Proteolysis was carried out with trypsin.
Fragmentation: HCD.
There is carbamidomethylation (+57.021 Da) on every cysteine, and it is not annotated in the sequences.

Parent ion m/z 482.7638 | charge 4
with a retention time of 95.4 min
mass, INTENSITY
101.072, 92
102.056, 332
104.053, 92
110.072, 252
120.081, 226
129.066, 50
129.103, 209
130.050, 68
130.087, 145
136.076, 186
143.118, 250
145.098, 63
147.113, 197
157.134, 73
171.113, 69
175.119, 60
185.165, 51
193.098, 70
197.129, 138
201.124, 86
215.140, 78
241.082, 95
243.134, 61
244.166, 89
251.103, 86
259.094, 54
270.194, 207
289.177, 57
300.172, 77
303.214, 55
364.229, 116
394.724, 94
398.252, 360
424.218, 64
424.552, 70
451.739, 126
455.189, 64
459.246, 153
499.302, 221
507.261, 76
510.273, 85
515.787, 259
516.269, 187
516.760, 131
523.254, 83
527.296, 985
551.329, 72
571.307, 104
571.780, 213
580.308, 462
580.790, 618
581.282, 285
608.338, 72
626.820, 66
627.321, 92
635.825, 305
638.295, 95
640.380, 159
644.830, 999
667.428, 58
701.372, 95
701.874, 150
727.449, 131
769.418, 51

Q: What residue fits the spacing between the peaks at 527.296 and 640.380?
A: gap=113.084; residue=leucine or isoleucine (L/I); residue mass=113.084

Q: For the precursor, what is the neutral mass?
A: (m/z − 1.00728) × 4 = 1927.026 Da.

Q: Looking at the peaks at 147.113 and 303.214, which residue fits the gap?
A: The distance between the peaks is 156.101, which fits the residue mass of arginine (R), 156.101.

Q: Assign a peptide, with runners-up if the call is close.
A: RLQEIEELEREAERK
P(correct): 99%

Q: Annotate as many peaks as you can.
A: 147.113 -> y1, 303.214 -> y2, 394.724 -> y6^2, 459.246 -> y7^2, 515.787 -> y8^2, 580.308 -> y9^2, 644.830 -> y10^2, 701.372 -> y11^2, 270.194 -> b2, 398.252 -> b3, 527.296 -> b4, 640.380 -> b5, 769.418 -> b6, 129.103 -> y1-18, 130.087 -> y1-17, 571.307 -> y9-18^2, 635.825 -> y10-18^2, 510.273 -> b4-17, 499.302 -> a4, 215.140 -> int EI-28, 241.082 -> int EE-18, 243.134 -> int EI, 259.094 -> int EE, 101.072 -> imm. Q, 102.056 -> imm. E, 701.874 -> y11^2+i

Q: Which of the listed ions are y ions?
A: y1, y2, y6, y7, y8, y9, y10 and y11.

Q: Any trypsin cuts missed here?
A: 3 in total, after R1, R10 and R14.

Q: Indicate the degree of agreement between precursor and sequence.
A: Theoretical m/z 482.7604; mass error +7.1 ppm.

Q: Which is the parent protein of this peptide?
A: SRSF protein kinase 2 (SRPK2, P78362), residues 286 to 300.